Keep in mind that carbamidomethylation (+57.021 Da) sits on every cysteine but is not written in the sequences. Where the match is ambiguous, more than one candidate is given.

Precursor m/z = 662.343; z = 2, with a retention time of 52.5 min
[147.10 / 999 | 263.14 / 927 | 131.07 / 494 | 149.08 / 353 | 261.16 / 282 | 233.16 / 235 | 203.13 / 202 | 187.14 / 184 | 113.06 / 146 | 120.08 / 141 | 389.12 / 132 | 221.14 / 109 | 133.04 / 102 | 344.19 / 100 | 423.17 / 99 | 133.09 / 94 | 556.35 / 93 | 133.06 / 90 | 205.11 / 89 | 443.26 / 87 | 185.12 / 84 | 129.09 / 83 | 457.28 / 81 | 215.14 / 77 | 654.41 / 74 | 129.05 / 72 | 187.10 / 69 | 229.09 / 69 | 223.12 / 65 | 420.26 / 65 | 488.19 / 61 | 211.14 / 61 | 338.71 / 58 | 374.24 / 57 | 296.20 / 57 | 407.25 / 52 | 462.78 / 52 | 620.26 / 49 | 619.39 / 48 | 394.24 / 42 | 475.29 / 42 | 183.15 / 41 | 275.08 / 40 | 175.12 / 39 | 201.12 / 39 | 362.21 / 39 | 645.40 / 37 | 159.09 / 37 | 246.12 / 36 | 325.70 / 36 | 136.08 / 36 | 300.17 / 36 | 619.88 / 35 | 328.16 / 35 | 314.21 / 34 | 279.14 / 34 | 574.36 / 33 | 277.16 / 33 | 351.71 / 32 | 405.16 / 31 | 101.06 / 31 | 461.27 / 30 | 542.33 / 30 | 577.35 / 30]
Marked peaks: y2 at 263.14, y3 at 423.17, b2 at 261.16, b3 at 374.24, b4 at 475.29, b5 at 574.36, y3-H2O at 405.16, b4-H2O at 457.28, b5-H2O at 556.35, a2 at 233.16, internal LTV-H2O at 296.20, internal LTV at 314.21, internal VNN at 328.16, internal FLT at 362.21, internal NNC at 389.12, internal FLTV at 461.27, internal VNNC at 488.19, immonium F at 120.08, immonium C(cam) at 133.04
First choice: LFLTVVNNCPF
Posterior probability: 0.99
Close rivals: none
Modifications: only the fixed ones
Formula: C62H94N14O16S
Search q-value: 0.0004
Specificity: one end was not made by the enzyme

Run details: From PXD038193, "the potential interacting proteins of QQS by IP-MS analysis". The biological material was derived from Arabidopsis thaliana. The peptides result from digestion with trypsin. Mass spectrometer: LTQ. Fragmentation method: HCD.